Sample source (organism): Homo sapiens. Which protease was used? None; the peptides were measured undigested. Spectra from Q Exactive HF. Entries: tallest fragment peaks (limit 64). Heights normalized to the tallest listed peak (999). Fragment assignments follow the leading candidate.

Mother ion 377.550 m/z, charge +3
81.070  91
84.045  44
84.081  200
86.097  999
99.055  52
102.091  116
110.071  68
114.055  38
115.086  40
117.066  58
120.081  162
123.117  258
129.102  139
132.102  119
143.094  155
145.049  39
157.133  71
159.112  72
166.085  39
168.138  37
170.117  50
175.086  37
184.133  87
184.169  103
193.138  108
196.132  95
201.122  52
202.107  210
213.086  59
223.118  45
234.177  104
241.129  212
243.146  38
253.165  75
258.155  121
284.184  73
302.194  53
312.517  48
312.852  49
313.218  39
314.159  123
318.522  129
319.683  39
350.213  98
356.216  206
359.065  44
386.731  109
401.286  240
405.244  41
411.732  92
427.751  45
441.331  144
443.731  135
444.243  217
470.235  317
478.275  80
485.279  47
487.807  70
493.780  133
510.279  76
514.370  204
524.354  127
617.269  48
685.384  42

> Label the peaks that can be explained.
y1 +L (132.102), y3 +RI (401.286), y4 +I (514.370), b2 +TR (258.155), b4 +PD (470.235), b5 +M(ox) (617.269), b7^2 +IR (443.731), b2-NH3 (241.129), prec-CH4SO^3 (356.216), immonium L/I (86.097)

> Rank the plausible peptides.
TRPDM(ox)IRIL
Probability correct: 99%

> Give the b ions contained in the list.
b2, b4, b5 and b7.

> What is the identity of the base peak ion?
Ion immonium L/I is the peak at m/z 86.097: the immonium ion of leucine or isoleucine.

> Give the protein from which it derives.
Protein DOP1A (DOP1A, Q5JWR5), residues 262 to 270.

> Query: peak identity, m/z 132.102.
You are looking at y1 at m/z 132.102, which corresponds to the last residue (L), charge 1+.